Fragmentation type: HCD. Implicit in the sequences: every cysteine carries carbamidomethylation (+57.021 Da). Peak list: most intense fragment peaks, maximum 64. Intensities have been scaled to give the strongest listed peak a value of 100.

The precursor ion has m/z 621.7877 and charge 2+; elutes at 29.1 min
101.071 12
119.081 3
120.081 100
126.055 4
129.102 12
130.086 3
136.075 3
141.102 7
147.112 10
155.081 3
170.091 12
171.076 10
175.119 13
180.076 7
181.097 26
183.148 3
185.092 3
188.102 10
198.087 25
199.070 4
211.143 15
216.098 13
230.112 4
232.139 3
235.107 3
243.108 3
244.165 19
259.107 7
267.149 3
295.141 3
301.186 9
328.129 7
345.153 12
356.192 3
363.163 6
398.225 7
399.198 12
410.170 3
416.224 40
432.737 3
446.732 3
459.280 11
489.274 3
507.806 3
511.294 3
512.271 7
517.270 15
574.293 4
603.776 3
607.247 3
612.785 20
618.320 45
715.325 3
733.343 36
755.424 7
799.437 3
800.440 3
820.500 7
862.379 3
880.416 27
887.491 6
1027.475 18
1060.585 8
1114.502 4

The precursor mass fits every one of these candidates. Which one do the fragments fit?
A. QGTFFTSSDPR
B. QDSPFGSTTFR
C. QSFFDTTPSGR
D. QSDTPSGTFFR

QSFFDTTPSGR, listed as C.

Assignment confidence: 99%
Assignments: imm. F at 120.08, y6 at 618.32, y4 at 416.22, y7 at 733.34, y8 at 880.42, b2-H2O at 198.09, prec-H2O++ at 612.79, y9 at 1027.48, y5 at 517.27, b2 at 216.10, y1 at 175.12, y4-NH3 at 399.20, b3-H2O at 345.15, a1 at 101.07, a2 at 188.10, b3 at 363.16, y10 at 1114.50, b2-NH3 at 199.07, internal PS at 185.09, internal FFD at 410.17, internal FF-CO at 267.15, b5-H2O at 607.25, y7-H2O at 715.33, internal SF at 235.11, y2 at 232.14, internal FF at 295.14